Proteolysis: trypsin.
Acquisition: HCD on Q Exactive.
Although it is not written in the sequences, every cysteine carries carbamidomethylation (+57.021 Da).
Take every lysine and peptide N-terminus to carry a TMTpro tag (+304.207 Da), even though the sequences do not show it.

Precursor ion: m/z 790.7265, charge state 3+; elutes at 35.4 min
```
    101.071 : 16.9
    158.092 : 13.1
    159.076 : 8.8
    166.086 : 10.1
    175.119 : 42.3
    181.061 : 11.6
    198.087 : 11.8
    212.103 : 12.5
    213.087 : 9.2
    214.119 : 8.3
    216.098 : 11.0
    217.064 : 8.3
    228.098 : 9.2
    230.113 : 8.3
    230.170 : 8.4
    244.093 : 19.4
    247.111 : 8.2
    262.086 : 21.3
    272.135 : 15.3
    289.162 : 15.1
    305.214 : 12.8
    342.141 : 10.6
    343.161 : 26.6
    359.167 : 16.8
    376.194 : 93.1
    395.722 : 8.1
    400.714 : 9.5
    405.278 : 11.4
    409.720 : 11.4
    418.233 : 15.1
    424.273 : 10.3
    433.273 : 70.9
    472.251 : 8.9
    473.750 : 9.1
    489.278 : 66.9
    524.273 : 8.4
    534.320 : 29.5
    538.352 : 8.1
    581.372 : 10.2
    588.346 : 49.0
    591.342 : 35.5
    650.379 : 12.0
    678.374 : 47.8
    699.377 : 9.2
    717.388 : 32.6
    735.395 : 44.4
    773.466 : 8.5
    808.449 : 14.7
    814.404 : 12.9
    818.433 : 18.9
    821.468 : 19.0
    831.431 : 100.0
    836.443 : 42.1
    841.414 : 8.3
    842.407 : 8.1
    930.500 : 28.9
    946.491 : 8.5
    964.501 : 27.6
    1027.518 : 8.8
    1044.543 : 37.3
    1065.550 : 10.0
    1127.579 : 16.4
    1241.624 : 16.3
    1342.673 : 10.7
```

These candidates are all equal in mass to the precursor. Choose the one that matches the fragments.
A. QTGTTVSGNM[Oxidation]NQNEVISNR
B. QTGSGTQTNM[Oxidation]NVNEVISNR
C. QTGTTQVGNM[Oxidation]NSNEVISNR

Option B: QTGSGTQTNM[Oxidation]NVNEVISNR. Number of matched b and y ions: 10 for A, 17 for B and 10 for C.

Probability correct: 99%
Fragment assignments: 175.119 = y1, 289.162 = y2, 376.194 = y3, 489.278 = y4, 588.346 = y5, 717.388 = y6, 831.431 = y7, 930.500 = y8, 1044.543 = y9, 433.273 = b1, 534.320 = b2, 591.342 = b3, 678.374 = b4, 735.395 = b5, 836.443 = b6, 964.501 = b7, 1065.550 = b8, 158.092 = y1-NH3, 272.135 = y2-NH3, 359.167 = y3-NH3, 472.251 = y4-NH3, 699.377 = y6-H2O, 814.404 = y7-NH3, 1027.518 = y9-NH3, 1127.579 = y10-CH4SO, 1241.624 = y11-CH4SO, 1342.673 = y12-CH4SO, 818.433 = b6-H2O, 946.491 = b7-H2O, 405.278 = a1, 650.379 = a4, 808.449 = a6, 159.076 = int(TG), 198.087 = int(TN-H2O), 212.103 = int(TQ-H2O), 214.119 = int(NV), 216.098 = int(TN), 230.113 = int(TQ), 244.093 = int(NE), 262.086 = int(NM[Oxidation]), 343.161 = int(VNE), 101.071 = imm(Q), 305.214 = cleaved tag